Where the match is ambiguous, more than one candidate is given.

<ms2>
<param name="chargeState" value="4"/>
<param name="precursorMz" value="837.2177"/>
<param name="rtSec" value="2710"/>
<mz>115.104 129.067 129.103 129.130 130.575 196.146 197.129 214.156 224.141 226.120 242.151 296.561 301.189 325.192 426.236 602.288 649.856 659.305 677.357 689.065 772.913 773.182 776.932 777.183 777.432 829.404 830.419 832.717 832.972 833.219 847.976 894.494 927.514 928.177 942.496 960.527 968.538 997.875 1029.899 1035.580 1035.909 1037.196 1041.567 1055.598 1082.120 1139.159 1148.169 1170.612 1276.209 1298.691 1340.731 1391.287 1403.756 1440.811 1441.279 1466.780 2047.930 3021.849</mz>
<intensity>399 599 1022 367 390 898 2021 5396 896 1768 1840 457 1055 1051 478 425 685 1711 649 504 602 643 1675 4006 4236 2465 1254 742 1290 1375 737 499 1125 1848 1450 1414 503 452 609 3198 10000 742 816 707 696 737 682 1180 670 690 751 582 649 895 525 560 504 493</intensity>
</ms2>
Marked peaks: [(301.189, "y3"), (602.288, "y6"), (659.305, "y7"), (829.404, "y9"), (942.496, "y10"), (1041.567, "y11"), (1170.612, "y12"), (1298.691, "y13"), (649.856, "y13(2+)"), (1276.209, "y25(2+)"), (927.514, "y28(3+)"), (960.527, "y29(3+)"), (1035.580, "y31(3+)"), (776.932, "y31(4+)"), (242.151, "b2"), (129.103, "y1-H2O"), (224.141, "b2-H2O"), (777.432, "b8-H2O"), (214.156, "a2"), (832.717, "p-H2O(4+)"), (832.972, "p-NH3(4+)"), (129.067, "internal-GA"), (226.120, "internal-PQ"), (325.192, "internal-PQV"), (426.236, "internal-PQVT"), (777.183, "y31(4+) isotope"), (833.219, "p-NH3(4+) isotope"), (1035.909, "y31(3+) isotope")]
Putative peptide: QIPQVTGASGLGKDELLVQIKEVLGIGGEDGPK - high
Modified residues: none; Calculated monoisotopic mass: 3344.8191 Da; Precursor error: +6.7 ppm; Cleavages seen: 12 of 32; From protein: Rho termination protein (C3Y92_02105, A0A4P6HXV5); Protein positions: 28-60; Neutral mass: 3344.842 Da; Order not fixed by the main ion series: Q1-I2, P3-Q4, T6-A8, S9-I20, G25-I26, G28-D30, G31-K33

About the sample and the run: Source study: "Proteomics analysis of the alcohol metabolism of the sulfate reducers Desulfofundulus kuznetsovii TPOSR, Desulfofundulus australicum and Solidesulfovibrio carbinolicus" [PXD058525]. Digestion: trypsin. Run on Orbitrap Exploris 480, fragmented with HCD.